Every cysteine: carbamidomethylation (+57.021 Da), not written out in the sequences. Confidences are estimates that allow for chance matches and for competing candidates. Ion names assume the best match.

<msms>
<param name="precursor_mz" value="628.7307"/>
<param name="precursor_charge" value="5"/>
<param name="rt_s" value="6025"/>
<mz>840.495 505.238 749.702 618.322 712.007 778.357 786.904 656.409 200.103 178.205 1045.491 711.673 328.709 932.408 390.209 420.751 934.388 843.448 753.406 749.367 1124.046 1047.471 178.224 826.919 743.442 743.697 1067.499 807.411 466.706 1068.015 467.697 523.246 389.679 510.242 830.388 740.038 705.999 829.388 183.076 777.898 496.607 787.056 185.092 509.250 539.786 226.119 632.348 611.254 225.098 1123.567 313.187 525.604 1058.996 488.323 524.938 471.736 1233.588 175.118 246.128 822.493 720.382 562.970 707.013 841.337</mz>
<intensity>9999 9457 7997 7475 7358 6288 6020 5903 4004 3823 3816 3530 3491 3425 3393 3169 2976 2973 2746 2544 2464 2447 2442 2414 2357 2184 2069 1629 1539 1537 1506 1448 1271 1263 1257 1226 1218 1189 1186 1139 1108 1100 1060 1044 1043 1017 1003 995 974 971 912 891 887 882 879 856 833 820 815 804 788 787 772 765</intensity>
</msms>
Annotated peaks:
720.382: y6
807.411: y7 +S
539.786: y10++ +SAL
496.607: y14+++
753.406: b15++
826.919: b16++ +M(ox)
Sequence: KVADALTLAVGHVDDM(ox)PQALSALSDLHAHK (prob. 0.60); other (prob. 0.40)
Observed mass: 3138.617 Da
Apparently also in the isolation window: HSTIFENLANKADRDQYELLCLDNTR (5+), giving y1 175.118, b2 225.098, y3 390.209, y4 505.238, y5 618.322, y6 778.357, b7 829.388

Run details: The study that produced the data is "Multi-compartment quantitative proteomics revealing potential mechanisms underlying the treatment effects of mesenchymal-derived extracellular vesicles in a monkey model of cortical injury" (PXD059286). The origin of the sample is Macaca mulatta. Recorded for this sample: material: depleted plasma; health: cortical injury of primary motor cortex; time: 14 days after injury (before second infusion). Cleaved with trypsin. Measured on Orbitrap Fusion Lumos (HCD).